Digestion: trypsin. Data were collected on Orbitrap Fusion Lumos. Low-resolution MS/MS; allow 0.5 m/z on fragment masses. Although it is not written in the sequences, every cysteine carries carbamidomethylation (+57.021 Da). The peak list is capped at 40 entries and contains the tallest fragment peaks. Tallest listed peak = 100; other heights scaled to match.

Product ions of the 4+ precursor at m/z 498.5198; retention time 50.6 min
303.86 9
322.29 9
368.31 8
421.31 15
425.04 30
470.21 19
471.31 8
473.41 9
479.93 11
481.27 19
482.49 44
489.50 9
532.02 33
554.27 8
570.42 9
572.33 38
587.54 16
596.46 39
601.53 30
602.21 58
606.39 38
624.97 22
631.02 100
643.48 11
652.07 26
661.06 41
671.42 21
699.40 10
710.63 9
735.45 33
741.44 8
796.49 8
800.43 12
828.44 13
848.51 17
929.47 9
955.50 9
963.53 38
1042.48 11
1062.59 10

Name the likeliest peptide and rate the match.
{"TSGRVAVEEVDLEGKFVR": "99%"}

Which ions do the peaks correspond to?
303.86 [y5(2+)]; 368.31 [y6(2+)]; 421.31 [y3]; 425.04 [y7(2+)]; 482.49 [y8(2+)]; 532.02 [y9(2+)]; 554.27 [b6-H2O]; 572.33 [b6 or b11(2+)]; 587.54 [y10-H2O(2+)]; 596.46 [y10(2+)]; 606.39 [y5]; 631.02 [y17(3+)]; 652.07 [y11-H2O(2+)]; 661.06 [y11(2+)]; 671.42 [b7]; 710.63 [y12(2+)]; 735.45 [y6]; 800.43 [b8]; 848.51 [y7]; 929.47 [b9]; 963.53 [y8]; 1062.59 [y9]

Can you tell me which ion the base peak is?
Ion: y17(3+). m/z: 631.02. Corresponds to the last 17 residues (SGRVAVEEVDLEGKFVR), charge 3+.

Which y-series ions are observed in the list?
y3, y5, y6, y7, y8, y9, y10, y11, y12 and y17.

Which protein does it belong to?
Lamin isoform X1 (LMNA, A0ABM5F3T8), residues 512 to 529.